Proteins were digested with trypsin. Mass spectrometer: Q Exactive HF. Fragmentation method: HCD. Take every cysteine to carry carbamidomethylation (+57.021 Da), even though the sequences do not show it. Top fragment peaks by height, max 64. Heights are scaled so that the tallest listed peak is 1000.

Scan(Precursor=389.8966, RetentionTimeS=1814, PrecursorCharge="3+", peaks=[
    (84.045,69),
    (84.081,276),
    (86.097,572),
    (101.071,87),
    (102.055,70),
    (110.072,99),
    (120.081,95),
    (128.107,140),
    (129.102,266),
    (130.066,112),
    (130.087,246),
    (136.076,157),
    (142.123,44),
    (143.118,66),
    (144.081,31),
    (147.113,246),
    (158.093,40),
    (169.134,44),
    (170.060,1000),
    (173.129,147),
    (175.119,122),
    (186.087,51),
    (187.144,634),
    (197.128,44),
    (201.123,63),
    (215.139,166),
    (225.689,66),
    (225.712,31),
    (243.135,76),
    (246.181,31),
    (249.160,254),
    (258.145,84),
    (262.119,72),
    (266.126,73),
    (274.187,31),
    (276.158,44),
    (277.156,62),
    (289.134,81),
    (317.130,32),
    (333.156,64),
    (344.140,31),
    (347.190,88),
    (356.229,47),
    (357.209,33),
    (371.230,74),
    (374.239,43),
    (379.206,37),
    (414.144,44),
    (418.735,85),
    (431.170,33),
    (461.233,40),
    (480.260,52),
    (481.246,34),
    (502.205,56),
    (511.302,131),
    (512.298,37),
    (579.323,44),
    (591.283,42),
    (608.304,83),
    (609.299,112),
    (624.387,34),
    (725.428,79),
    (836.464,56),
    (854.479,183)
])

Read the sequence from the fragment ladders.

The neutral mass is 1166.668 Da for the 3+ precursor at m/z 389.8966.

y ladder, starting at 19.018 for water plus a proton, read from the C-terminus:
y1 147.113: +128.095 = K
y2 246.181: +99.068 = V
y3 374.239: +128.058 = Q
y4 511.302: +137.063 = H
y5 624.387: +113.085 = L/I
y6 725.428: +101.041 = T
y7 854.479: +129.051 = E
From the last y ion up to MH+: 313.20 = an unresolved gap

From these steps alone: {313.20}ETLHQVK. Each L may be isoleucine.

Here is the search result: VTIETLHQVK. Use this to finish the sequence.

VTI accounts for the 313.20 gap (calc. 313.200).
The peptide's calculated mass is 1166.666 Da.

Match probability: 99%
Peak annotations: [(147.11, "y1"), (246.18, "y2"), (374.24, "y3"), (511.30, "y4"), (624.39, "y5"), (725.43, "y6"), (854.48, "y7"), (201.12, "b2"), (129.10, "y1-H2O"), (130.09, "y1-NH3"), (356.23, "y3-H2O"), (357.21, "y3-NH3"), (836.46, "y7-H2O"), (418.74, "y7-H2O 2+"), (173.13, "a2"), (379.21, "internal-LHQ"), (480.26, "internal-TLHQ"), (84.05, "E-H2O immonium"), (84.08, "K-NH3 immonium"), (86.10, "L/I immonium"), (101.07, "Q immonium"), (102.06, "E immonium"), (110.07, "H immonium")]